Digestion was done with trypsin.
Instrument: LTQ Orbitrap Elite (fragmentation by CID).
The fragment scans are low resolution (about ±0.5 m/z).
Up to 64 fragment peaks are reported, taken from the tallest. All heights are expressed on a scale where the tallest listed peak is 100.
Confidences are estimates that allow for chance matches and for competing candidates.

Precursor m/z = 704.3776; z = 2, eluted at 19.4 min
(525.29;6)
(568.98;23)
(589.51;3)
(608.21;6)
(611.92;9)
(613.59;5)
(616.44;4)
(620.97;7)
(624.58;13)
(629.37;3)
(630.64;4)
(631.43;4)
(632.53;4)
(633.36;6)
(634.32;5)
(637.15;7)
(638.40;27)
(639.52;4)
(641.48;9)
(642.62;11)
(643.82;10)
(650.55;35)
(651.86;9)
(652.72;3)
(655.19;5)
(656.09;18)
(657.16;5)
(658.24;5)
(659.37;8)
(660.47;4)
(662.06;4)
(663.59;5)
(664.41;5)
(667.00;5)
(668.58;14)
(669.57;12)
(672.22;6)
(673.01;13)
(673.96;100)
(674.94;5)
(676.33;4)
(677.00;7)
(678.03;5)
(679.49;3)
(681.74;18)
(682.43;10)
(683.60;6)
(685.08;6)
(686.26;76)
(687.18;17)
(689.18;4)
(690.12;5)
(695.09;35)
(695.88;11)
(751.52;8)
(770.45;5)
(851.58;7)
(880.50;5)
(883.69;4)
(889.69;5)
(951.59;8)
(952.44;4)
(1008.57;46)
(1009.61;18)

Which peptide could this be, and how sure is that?
AAEKGAEIINYTK, probability 99%

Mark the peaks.
525.29 -> y4+ | 638.40 -> y5+ | 751.52 -> y6+ | 880.50 -> y7+ | 951.59 -> y8+ | 1008.57 -> y9+ | 568.98 -> y10++ | 770.45 -> b8+ | 883.69 -> b9+ | 695.09 -> precursor-H2O++ | 639.52 -> y5+ iso1 | 952.44 -> y8+ iso1 | 1009.61 -> y9+ iso1

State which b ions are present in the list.
b8 and b9.